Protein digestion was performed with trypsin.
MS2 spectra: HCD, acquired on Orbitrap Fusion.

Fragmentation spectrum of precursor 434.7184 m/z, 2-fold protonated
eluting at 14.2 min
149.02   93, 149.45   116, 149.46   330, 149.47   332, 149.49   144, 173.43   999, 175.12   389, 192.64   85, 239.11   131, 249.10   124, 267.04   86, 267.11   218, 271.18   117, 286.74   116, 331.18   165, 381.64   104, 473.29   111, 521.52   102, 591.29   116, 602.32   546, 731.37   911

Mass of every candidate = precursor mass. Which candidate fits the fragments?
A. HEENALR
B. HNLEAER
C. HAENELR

A, HEENALR. In terms of matched b and y ions, the counts are 5 for A, 2 for B and 2 for C.

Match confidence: near certain, 99%
Fragment annotation:
175.12,y1+ +R
473.29,y4+ +NAL
602.32,y5+ +E
731.37,y6+ +E
267.11,b2+ +HE
271.18,y2-NH3+
249.10,b2-H2O+
239.11,a2+